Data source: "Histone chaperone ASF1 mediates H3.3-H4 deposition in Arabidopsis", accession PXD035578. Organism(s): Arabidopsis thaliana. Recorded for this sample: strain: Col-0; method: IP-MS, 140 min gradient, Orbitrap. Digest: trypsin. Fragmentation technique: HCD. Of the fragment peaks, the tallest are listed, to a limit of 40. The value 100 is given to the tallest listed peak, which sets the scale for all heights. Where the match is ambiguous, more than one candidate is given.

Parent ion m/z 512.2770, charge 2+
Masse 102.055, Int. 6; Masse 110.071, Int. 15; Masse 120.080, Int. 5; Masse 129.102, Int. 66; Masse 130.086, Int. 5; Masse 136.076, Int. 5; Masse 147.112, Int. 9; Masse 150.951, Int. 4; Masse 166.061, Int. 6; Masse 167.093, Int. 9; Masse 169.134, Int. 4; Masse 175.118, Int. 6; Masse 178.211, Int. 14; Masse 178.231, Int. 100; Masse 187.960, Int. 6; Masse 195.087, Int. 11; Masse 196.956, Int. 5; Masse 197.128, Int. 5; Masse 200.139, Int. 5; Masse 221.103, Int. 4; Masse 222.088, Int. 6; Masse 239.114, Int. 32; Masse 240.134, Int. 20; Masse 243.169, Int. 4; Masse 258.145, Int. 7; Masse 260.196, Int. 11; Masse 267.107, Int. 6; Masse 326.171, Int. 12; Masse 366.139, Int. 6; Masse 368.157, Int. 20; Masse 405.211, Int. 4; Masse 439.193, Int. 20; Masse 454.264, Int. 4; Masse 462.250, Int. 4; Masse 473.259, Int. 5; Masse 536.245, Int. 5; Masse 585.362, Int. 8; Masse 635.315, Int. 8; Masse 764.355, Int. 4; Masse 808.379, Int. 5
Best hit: THEAPVEKL [99%]
Mods: none
Molecular formula: C45H74N12O15
Intensity explained: 32%
Bonds covered: 6 of 8
Order not fixed by the main ion series: T1-H2, K8-L9
Fragment assignments:
Imm-E	102.06
Imm-H	110.07
b2-H2O	221.10
b2	239.11
y2-NH3	243.17
y2	260.20
internal PVE	326.17
b3	368.16
b4	439.19
internal PVEK	454.26
b5	536.25
y5	585.36
b6	635.32
b7	764.36